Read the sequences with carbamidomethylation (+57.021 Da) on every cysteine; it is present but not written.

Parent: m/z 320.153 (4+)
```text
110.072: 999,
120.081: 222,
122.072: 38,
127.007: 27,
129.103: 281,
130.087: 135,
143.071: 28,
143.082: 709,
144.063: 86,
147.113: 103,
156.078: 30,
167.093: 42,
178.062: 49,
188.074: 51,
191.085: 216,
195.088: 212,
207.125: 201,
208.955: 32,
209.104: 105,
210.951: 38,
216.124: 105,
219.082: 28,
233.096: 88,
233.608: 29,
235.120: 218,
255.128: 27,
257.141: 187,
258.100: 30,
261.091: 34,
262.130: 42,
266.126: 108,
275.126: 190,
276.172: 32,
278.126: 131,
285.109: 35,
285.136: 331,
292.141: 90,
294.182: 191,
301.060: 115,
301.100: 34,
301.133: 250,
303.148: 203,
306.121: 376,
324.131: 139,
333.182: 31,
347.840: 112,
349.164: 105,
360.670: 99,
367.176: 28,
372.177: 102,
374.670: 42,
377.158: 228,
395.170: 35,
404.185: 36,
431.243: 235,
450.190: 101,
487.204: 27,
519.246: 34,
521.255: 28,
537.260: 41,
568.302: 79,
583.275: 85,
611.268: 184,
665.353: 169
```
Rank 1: SMEGHAPHHFK
Probability: 99%
Not ruled out: nothing close
PTMs: none
Formula: C56H80N18O15S
Monoisotopic mass: 1276.5771 Da
Bond coverage: 6 of 10
Observed mass: 1276.583 Da
Residues the ladder does not order: S1-M2, E3-A6
Fragment ions: 110.072 [immonium H]; 120.081 [immonium F]; 129.103 [y1-H2O]; 130.087 [y1-NH3]; 147.113 [y1]; 191.085 [a2]; 216.124 [y3(2+)]; 219.082 [b2]; 266.126 [int. GHA]; 276.172 [y2-H2O]; 294.182 [y2]; 306.121 [int. EGH-H2O]; 324.131 [int. EGH]; 333.182 [y5(2+)]; 372.177 [int. PHH]; 395.170 [int. EGHA]; 431.243 [y3]; 519.246 [int. PHHF]; 521.255 [y9-H2O(2+)]; 568.302 [y4]; 665.353 [y5]

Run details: The material is from Homo sapiens. Proteins were cut into peptides with trypsin. Which fragmentation method? HCD.